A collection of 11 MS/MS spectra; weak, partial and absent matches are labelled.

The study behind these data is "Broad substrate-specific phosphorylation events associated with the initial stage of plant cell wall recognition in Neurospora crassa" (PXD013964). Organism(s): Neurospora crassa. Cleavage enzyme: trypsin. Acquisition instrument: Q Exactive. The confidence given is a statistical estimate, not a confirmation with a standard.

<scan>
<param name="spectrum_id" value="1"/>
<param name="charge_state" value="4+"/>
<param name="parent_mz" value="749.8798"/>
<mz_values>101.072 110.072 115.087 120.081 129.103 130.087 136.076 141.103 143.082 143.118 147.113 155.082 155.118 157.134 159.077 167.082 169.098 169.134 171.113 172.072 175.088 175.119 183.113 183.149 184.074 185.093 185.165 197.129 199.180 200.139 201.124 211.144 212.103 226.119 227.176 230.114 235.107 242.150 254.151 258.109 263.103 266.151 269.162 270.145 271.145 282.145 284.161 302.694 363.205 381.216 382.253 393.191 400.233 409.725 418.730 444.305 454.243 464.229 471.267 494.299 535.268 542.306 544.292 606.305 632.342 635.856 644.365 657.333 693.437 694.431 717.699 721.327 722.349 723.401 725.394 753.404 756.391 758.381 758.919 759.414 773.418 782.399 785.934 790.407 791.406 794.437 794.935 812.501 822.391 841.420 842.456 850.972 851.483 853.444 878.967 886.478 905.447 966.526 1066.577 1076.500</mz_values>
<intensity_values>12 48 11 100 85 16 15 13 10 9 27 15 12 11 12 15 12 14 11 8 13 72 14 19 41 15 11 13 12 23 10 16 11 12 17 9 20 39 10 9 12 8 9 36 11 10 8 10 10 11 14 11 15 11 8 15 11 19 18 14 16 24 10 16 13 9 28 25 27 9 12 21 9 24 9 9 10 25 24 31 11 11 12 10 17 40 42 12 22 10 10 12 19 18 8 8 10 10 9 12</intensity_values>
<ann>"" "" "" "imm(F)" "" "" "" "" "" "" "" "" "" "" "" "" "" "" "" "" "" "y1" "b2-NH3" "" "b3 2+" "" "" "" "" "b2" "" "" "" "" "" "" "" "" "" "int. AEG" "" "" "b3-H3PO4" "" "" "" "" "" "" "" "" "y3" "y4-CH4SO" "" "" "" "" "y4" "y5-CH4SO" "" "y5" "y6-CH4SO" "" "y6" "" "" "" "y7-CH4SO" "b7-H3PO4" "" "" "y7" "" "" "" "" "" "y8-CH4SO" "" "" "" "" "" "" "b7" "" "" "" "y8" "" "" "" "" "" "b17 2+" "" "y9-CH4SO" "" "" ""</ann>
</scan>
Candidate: KAS[Phospho]LPTIPIKAEGGEALVGNFTDAAAAM[Oxidation]R via the M+1 peak [60%]; or KASLPT[Phospho]IPIKAEGGEALVGNFTDAAAAM[Oxidation]R via the M+1 peak [30%]

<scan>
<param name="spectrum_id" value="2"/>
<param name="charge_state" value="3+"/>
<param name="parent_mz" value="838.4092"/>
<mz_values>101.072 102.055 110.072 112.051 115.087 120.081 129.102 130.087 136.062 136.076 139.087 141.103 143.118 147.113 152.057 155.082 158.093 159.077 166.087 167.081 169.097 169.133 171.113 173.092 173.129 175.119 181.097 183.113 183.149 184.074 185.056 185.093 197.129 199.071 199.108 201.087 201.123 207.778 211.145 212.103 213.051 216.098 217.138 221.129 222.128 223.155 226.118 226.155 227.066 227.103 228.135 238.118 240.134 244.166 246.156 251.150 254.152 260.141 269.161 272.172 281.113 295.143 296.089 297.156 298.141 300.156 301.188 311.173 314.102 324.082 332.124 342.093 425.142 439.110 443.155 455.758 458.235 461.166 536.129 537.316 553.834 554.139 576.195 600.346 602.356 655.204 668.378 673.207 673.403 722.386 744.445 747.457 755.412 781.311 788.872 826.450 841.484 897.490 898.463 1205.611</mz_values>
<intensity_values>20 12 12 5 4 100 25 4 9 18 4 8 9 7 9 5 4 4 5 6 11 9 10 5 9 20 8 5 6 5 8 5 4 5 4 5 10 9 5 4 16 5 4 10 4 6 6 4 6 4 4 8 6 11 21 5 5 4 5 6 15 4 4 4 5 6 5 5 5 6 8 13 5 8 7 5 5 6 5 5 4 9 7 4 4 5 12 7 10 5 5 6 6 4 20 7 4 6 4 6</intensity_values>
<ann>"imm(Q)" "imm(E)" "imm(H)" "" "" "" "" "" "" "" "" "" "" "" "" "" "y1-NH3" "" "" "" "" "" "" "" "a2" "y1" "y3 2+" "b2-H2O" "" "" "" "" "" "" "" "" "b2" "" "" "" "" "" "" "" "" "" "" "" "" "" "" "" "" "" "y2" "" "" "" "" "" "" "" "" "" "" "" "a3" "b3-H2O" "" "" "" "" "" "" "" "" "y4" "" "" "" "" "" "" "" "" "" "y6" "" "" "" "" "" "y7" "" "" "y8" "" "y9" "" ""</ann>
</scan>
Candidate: ISQPTEIHASQET[Phospho]LAASPLPDAR via the M+1 peak [45%]; or ISQPTEIHAS[Phospho]QETLAASPLPDAR via the M+1 peak [25%]; or IS[Phospho]QPTEIHASQETLAASPLPDAR via the M+1 peak [5%]; or ISQPT[Phospho]EIHASQETLAASPLPDAR via the M+1 peak [5%]

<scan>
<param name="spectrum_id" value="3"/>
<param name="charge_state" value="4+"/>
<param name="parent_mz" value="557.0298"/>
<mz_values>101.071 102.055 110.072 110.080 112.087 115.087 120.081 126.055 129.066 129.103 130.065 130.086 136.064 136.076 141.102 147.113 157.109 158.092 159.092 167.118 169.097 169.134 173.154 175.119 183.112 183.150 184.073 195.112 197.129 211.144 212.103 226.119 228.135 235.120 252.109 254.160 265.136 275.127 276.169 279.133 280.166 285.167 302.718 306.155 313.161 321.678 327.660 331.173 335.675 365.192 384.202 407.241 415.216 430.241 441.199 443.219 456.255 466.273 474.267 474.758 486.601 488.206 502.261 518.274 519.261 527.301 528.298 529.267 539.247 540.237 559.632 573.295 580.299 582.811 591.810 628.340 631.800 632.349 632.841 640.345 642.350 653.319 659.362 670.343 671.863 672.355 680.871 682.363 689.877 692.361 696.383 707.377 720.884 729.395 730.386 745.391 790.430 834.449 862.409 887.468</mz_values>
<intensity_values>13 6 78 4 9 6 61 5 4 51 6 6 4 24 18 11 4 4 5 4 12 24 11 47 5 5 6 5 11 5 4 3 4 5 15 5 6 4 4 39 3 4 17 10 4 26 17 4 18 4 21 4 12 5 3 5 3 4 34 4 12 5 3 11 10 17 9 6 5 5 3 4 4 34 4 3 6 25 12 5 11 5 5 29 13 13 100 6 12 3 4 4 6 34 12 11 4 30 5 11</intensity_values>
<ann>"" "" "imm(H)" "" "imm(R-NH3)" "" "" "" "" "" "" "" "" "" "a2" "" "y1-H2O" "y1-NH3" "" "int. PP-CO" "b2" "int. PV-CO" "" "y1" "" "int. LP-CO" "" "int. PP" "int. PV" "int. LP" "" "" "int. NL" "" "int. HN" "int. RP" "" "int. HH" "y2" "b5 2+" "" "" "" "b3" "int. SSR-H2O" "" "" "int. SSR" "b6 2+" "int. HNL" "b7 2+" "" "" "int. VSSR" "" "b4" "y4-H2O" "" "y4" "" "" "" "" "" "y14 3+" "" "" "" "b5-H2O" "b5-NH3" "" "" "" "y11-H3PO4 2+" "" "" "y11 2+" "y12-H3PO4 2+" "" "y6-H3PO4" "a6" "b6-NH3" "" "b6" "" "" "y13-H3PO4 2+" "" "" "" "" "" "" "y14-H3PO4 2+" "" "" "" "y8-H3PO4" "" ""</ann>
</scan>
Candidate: PAHHNLPPVSSRPPPS[Phospho]PTTR [98%]
Chemical formula: C94H150N31O30P | Precursor error: -0.1 ppm

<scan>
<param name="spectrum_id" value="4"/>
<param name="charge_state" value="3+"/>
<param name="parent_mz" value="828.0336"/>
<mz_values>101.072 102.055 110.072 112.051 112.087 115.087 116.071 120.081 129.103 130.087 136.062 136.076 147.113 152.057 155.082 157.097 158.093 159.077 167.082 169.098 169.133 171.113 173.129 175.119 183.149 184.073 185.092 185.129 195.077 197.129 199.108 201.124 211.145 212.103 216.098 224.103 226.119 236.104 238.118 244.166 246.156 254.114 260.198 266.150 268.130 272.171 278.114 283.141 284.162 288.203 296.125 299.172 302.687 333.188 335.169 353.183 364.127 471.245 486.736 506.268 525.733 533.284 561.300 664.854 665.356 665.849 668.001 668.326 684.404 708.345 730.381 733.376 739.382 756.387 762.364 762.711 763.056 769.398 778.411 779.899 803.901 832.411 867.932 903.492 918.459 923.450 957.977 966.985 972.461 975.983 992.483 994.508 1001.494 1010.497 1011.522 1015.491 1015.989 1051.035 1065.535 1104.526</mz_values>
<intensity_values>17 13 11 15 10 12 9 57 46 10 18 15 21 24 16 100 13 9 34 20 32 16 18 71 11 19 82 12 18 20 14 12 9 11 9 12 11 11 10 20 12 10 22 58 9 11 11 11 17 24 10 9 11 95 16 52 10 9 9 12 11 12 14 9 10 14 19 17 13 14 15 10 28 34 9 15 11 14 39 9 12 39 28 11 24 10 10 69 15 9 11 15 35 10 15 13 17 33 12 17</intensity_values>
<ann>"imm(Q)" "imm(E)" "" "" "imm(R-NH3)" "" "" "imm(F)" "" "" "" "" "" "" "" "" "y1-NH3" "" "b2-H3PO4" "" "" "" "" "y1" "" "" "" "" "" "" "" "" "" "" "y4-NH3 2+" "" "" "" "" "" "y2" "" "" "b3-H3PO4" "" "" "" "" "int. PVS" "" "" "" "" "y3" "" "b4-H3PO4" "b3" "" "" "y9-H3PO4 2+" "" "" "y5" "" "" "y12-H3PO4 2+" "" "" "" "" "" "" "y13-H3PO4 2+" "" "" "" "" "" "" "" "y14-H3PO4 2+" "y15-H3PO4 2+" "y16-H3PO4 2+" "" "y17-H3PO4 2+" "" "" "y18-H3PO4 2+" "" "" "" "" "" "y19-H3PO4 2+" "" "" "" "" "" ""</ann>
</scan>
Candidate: S[Phospho]PVSPTAGEFTFAPRQS[Phospho]LDSAR via the M+1 peak [60%]; or SPVS[Phospho]PTAGEFTFAPRQS[Phospho]LDSAR via the M+1 peak [25%]; or S[Phospho]PVSPTAGEFT[Phospho]FAPRQSLDSAR via the M+1 peak [5%]

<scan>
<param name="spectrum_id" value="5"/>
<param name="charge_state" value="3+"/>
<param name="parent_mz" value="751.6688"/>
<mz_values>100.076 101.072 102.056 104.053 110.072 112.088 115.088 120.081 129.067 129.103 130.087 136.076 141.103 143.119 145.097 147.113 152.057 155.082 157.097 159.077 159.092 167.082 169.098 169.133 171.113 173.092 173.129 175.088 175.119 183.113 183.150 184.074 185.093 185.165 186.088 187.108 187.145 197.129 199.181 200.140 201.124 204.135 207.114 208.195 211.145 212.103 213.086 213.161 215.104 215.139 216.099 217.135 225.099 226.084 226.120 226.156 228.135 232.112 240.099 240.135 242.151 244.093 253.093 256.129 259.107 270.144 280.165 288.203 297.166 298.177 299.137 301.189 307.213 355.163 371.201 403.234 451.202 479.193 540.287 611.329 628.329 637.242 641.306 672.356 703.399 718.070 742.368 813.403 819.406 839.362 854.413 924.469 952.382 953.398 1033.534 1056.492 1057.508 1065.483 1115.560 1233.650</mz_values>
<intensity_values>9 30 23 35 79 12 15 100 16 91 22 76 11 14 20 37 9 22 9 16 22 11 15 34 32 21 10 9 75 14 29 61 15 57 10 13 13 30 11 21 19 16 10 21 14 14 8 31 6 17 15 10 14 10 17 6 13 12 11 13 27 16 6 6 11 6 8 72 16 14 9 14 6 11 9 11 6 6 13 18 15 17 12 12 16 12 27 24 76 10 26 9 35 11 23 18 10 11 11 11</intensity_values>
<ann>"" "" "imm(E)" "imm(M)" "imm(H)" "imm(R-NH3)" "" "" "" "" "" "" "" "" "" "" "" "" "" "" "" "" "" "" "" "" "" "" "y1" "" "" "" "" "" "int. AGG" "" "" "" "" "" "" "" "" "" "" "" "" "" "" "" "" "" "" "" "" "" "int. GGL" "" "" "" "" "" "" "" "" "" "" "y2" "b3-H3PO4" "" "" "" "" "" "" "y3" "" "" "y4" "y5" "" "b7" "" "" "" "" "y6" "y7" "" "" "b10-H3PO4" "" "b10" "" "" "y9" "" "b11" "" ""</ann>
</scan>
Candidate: RGT[Phospho]AGGGLSDLMNEAMAHDLR via the M+1 peak [90%]; or RGTAGGGLS[Phospho]DLMNEAMAHDLR via the M+1 peak [10%]
Chemical formula: C87H147N30O34PS2

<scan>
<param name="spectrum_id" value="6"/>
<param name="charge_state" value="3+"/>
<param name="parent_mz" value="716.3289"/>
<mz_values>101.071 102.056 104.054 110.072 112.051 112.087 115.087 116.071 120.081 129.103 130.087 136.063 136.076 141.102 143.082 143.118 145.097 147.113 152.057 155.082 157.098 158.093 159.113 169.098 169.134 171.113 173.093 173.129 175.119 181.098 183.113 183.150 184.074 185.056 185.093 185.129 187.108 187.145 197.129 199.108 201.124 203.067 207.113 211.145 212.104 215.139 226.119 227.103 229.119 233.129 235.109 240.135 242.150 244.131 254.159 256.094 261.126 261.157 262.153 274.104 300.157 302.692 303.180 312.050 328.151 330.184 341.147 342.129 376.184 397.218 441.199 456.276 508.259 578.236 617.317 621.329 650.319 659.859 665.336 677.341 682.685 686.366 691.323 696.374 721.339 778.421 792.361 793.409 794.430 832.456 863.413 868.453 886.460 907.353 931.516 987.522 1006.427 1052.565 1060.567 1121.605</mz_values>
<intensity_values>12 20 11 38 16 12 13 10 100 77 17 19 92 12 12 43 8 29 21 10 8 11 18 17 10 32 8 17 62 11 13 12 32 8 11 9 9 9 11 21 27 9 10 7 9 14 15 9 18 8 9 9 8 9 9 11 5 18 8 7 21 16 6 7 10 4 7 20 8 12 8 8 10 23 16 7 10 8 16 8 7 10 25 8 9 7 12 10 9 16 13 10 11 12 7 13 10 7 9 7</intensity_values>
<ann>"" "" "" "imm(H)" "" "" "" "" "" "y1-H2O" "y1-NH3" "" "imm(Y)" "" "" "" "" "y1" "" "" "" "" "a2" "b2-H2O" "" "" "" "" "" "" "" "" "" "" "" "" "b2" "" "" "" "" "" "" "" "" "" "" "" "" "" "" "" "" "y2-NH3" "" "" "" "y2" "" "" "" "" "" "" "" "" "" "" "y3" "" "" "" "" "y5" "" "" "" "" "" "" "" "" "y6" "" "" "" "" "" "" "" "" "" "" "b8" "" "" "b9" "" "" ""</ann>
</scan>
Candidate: SVSTHS[Phospho]LDVYSSIISDDNK [30%]; or S[Phospho]VSTHSLDVYSSIISDDNK [20%]; or SVS[Phospho]THSLDVYSSIISDDNK [15%]; or SVST[Phospho]HSLDVYSSIISDDNK [10%]

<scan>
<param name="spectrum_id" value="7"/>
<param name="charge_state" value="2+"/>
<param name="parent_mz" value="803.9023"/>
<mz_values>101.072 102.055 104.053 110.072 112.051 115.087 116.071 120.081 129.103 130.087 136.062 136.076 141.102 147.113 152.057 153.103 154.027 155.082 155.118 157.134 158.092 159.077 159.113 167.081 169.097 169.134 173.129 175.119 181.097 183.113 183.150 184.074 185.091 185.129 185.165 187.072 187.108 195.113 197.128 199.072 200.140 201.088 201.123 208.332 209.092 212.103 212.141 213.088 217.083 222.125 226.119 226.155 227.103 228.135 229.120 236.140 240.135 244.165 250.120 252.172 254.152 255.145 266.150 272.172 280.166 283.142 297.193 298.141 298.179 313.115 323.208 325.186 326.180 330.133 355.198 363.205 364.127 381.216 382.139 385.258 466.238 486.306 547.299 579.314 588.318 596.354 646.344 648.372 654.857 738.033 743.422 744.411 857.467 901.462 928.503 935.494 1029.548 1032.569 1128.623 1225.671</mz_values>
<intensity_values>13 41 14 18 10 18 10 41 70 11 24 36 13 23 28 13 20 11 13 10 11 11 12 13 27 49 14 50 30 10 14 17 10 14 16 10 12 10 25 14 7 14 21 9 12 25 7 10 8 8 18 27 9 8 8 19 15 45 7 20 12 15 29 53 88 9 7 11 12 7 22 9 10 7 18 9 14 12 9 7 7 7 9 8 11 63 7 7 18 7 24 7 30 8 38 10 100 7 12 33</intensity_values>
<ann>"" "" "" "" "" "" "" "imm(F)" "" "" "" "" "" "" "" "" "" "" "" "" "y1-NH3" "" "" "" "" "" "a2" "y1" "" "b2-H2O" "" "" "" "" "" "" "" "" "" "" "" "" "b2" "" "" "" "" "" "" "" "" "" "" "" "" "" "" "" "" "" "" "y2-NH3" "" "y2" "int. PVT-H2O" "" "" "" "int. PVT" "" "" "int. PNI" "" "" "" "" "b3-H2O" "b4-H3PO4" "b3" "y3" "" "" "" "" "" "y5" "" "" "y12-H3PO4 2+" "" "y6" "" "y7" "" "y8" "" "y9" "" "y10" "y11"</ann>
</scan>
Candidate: LST[Phospho]PVTANFPNIPR [98%]
Chemical formula: C69H112N19O23P | Precursor error: -1.0 ppm

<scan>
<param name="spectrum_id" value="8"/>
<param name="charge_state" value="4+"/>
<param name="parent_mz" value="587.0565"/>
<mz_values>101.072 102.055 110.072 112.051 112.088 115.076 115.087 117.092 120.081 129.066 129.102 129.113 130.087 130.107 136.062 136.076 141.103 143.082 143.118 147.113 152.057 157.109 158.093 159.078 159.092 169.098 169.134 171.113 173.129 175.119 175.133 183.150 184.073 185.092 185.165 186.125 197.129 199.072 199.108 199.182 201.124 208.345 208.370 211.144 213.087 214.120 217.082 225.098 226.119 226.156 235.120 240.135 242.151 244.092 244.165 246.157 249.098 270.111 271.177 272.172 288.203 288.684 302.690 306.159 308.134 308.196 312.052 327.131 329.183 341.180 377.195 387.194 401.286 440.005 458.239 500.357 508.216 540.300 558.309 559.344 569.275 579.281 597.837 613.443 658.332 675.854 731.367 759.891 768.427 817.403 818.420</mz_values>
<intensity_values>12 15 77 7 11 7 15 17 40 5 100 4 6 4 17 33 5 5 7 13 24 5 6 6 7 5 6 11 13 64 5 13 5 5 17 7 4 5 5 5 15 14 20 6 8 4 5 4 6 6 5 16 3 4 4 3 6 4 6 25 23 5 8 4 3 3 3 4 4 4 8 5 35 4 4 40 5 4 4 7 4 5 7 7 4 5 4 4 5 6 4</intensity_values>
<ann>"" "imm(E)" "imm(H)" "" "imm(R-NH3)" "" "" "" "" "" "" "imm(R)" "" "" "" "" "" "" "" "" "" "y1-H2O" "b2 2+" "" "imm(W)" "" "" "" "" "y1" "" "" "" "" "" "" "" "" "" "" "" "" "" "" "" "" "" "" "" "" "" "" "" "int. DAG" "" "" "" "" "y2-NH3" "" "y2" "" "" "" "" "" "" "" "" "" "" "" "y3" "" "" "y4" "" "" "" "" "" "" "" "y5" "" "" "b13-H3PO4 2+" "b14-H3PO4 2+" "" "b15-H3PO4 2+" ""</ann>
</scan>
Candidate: KWSEIS[Phospho]PHKVTDAGDLVILR via the M+1 peak [55%]; or KWSEISPHKVT[Phospho]DAGDLVILR via the M+1 peak [20%]; or KWS[Phospho]EISPHKVTDAGDLVILR via the M+1 peak [10%]

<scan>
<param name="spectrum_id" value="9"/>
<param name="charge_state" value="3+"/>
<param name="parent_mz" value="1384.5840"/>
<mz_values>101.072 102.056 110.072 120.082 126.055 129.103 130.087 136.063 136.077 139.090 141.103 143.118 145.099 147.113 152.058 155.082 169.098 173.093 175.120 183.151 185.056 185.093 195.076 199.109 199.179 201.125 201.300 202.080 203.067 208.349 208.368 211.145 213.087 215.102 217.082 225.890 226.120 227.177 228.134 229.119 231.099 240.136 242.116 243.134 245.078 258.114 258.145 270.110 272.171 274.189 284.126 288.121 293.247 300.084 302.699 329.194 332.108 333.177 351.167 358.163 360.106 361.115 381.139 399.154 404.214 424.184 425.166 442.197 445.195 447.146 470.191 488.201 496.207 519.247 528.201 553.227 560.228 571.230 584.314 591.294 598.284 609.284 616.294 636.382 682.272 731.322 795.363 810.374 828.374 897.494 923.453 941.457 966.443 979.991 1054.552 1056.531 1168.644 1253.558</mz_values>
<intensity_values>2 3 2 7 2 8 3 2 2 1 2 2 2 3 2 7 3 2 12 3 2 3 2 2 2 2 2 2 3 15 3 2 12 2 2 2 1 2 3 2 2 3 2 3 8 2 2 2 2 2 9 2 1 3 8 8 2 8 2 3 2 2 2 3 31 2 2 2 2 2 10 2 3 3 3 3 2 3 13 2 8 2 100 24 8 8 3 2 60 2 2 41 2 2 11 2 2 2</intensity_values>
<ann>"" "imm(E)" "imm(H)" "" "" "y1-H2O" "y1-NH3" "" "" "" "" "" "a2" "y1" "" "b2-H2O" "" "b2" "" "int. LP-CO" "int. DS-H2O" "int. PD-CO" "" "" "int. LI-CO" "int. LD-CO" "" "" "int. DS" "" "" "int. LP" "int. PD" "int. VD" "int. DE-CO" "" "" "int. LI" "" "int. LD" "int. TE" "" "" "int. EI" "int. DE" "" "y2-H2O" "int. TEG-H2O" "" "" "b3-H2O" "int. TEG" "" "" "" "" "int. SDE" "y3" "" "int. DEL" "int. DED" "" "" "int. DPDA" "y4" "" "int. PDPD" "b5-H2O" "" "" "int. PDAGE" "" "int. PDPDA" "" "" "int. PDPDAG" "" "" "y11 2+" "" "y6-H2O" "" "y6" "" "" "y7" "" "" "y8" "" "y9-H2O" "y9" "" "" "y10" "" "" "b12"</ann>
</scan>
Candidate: ATEGTEIEGDHIALDDSDEDDEVDS[Phospho]DELILPDPDAGEK via the M+2 peak [70%]; or ATEGTEIEGDHIALDDS[Phospho]DEDDEVDSDELILPDPDAGEK via the M+2 peak [15%]

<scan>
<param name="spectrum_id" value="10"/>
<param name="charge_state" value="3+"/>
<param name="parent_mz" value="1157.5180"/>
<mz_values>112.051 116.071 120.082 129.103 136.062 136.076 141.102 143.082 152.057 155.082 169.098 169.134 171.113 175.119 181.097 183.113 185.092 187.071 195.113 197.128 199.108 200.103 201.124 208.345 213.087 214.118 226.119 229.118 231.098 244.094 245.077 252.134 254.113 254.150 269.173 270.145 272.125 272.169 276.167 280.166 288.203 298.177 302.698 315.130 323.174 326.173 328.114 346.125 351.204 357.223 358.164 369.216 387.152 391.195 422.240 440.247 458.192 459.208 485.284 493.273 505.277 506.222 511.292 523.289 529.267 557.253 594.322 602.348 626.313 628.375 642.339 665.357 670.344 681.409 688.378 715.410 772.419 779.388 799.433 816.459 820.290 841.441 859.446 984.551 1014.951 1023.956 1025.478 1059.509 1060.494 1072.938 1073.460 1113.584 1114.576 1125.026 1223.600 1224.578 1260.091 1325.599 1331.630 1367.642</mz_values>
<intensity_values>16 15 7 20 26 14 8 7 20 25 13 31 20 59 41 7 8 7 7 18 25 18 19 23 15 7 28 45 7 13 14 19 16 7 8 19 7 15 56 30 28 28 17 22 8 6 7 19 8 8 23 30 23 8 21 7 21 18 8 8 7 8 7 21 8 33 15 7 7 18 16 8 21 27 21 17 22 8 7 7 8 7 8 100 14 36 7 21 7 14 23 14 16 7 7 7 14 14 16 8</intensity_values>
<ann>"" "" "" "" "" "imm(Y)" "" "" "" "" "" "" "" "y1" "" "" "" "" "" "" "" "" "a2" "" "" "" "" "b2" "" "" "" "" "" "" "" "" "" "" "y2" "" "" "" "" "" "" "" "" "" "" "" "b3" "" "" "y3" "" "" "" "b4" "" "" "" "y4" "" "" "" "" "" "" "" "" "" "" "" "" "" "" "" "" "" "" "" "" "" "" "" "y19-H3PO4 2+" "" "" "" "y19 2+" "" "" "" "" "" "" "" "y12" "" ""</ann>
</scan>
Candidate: LDETPVPSSDAVLPPSS[Phospho]QENPGTAYSKDDDTR via the M+2 peak [35%]; or LDETPVPSSDAVLPPS[Phospho]SQENPGTAYSKDDDTR via the M+2 peak [30%]; or LDETPVPSSDAVLPPSSQENPGTAYS[Phospho]KDDDTR via the M+2 peak [15%]

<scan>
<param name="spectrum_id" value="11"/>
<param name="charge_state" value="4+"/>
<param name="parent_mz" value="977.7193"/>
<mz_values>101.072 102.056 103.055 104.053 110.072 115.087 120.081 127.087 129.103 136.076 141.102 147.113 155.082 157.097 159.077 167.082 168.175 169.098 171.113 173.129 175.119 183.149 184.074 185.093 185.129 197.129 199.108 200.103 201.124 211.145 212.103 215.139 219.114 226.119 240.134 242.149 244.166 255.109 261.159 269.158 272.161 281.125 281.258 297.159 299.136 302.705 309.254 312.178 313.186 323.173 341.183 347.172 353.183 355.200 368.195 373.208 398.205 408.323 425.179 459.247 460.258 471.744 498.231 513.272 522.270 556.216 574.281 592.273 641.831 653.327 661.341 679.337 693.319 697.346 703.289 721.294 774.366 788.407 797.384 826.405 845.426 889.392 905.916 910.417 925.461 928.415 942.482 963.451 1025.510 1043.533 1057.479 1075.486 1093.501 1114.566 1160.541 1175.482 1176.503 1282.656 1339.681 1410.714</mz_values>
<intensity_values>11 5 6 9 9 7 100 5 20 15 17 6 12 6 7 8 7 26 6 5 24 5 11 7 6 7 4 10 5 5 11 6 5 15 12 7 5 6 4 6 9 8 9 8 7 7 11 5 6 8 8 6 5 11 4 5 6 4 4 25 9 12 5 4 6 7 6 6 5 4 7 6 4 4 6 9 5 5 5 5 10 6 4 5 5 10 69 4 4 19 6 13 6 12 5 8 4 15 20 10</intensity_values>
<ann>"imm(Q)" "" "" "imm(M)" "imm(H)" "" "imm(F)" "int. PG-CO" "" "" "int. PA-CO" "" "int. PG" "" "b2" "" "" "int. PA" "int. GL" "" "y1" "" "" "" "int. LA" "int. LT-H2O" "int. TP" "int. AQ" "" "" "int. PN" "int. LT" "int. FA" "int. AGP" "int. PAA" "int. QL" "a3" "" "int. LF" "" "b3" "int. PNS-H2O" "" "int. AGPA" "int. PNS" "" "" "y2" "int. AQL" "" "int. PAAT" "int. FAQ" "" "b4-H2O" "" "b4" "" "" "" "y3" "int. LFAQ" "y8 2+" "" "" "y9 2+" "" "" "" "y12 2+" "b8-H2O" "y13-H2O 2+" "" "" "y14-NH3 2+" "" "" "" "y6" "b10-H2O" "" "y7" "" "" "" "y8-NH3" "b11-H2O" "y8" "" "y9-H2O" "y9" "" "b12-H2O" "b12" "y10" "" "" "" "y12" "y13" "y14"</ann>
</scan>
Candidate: TGLTPGGSGSMFPAPS[Phospho]PNSTLFAQLAGPAATPGTIDFHR via the M+1 peak [60%]; or TGLTPGGSGSMFPAPSPNS[Phospho]TLFAQLAGPAATPGTIDFHR via the M+1 peak [10%]; or TGLTPGGSGSMFPAPSPNST[Phospho]LFAQLAGPAATPGTIDFHR via the M+1 peak [10%]